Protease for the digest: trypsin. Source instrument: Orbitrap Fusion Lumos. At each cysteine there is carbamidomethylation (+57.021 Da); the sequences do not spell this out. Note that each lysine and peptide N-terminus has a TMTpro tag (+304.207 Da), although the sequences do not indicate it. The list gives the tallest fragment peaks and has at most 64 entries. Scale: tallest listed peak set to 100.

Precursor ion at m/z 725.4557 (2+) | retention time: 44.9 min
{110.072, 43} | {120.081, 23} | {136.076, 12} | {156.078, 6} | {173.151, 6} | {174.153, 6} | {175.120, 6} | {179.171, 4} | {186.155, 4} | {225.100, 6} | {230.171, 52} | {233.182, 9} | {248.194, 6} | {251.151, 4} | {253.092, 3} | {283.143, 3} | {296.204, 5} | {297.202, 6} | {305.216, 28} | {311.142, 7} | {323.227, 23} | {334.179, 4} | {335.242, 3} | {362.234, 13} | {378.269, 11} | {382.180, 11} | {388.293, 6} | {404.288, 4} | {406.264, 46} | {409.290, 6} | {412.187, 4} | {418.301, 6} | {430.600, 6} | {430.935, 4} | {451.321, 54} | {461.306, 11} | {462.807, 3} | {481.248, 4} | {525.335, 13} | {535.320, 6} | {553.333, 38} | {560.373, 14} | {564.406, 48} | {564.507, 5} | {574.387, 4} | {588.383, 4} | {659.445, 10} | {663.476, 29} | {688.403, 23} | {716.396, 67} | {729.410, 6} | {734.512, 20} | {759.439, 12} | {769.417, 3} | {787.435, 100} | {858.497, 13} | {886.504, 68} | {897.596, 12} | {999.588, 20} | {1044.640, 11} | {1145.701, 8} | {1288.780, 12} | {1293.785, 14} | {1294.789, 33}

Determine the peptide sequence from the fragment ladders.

Precursor neutral mass is 1448.897 Da (m/z 725.4557, charge state 2+).

Beginning at water plus a proton (19.018), read the y ions from the C-terminus:
y1 451.321: +432.303 = K(+304.21)
y2 564.406: +113.085 = L/I
y3 663.476: +99.070 = V
y4 734.512: +71.036 = A
y6 1044.640: +310.128 = possibly F + Y
The gap from the last y ion to the whole peptide (MH+) is 405.26, which corresponds to T with the terminal +304.21

In the b series, reading runs from the N-terminus and begins at a proton (1.007):
b1 406.264: +405.257 = T with the terminal +304.21
b2 553.333: +147.069 = F
b3 716.396: +163.063 = Y
b4 787.435: +71.039 = A
b5 886.504: +99.069 = V
b6 999.588: +113.084 = L/I
What remains between the final b ion and the whole peptide (MH+, less water)? 432.31 = K(+304.21)

The matched peptide reads TFYAVLK and has a calculated mass of 1448.889 Da. Telling L from I takes more than these masses.

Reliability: confident
Peak identities:
  787.435 b4
  886.504 b5
  716.396 b3
  451.321 y1
  564.406 y2
  406.264 b1
  553.333 b2
  663.476 y3
  305.216 whole tag
  688.403 a3
  120.081 imm. F
  999.588 b6
  734.512 y4
  525.335 a2
  759.439 a4
  136.076 imm. Y
  378.269 a1
  1044.640 y6
  382.180 int(FYA)
  311.142 int(FY)
  535.320 b2-H2O
  334.179 int(YAV)
  481.248 int(FYAV)
  769.417 b4-H2O
  283.143 int(FY-CO)